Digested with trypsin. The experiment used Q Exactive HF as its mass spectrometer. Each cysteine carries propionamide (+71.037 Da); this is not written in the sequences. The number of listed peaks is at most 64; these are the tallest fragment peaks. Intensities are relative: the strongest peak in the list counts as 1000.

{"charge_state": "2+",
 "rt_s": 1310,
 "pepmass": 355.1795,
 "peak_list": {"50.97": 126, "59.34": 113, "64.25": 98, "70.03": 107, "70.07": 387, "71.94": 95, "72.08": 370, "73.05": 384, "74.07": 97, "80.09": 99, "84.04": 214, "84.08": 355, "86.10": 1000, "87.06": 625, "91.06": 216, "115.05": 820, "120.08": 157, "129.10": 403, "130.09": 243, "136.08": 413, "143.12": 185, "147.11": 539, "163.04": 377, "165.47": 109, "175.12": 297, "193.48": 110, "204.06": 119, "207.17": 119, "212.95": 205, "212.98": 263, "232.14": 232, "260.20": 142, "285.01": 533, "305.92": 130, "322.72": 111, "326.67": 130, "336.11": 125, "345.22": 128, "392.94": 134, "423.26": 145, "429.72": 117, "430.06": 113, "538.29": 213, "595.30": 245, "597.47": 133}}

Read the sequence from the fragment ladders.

The precursor m/z of 355.1795 at charge 2+ translates to a neutral mass of 708.344 Da.

From a start of water plus a proton (19.018), the y ions read from the C-terminal end:
y1 147.11: +128.09 = K
y2 260.20: +113.09 = L/I
y3 423.26: +163.06 = Y
y4 538.29: +115.03 = D
y5 595.30: +57.01 = G
How far from the last y ion to MH+? 114.05 = maybe N, or G + G

These singly charged ions give only part of the sequence: <gap 114.05>GDYLK. L is written for L/I.

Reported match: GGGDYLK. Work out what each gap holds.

- GG: calculated 114.043, observed 114.05
Total: 708.344 Da calculated, 708.344 Da from the precursor.

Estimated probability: 0.99
Assignments:
imm. L/I	86.10
b2+	115.05
a2+	87.06
y1+	147.11
imm. Y	136.08
y1-H2O+	129.10
imm. K-NH3	84.08
y5+	595.30
y1-NH3+	130.09
y4+	538.29
y3+	423.26
y2+	260.20
y6++	326.67